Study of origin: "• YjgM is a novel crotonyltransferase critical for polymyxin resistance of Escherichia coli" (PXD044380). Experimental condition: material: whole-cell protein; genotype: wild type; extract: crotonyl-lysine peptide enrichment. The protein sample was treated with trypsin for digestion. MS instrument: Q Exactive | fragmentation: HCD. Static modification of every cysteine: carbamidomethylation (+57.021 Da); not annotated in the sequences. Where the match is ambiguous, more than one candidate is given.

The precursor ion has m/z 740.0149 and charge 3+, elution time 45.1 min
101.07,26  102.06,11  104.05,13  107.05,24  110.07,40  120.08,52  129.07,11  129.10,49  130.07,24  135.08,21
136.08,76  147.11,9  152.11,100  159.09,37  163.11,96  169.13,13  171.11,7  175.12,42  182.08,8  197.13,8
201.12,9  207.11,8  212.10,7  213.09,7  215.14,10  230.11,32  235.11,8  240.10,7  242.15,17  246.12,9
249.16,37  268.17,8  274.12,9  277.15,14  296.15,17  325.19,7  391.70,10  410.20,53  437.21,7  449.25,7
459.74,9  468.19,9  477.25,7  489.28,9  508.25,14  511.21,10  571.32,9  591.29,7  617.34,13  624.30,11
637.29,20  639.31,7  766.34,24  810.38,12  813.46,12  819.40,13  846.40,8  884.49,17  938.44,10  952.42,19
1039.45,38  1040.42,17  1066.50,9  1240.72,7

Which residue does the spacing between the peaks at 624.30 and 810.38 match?
The gap equals 186.08 and corresponds to tryptophan (W), which has a residue mass of 186.08.

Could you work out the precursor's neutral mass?
2217.023 Da [(m/z − 1.00728) × 3].

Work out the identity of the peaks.
175.12 is y1, 437.21 is y3, 508.25 is y4, 637.29 is y5, 766.34 is y6, 952.42 is y7, 1039.45 is y8, 624.30 is b6, 810.38 is b7, 938.44 is b8, 1066.50 is b9, 101.07 is immonium Q, 102.06 is immonium E, 120.08 is immonium F, 159.09 is immonium W

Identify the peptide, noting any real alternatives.
APGSDK[Crotonyl]WQQISWEEAFDR
Conf.: 99%

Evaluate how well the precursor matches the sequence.
The mass error is +4.6 ppm, as the calculated m/z is 740.0115.

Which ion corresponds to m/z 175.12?
mz=175.12; ion=y1; description=the last residue (R), charge 1+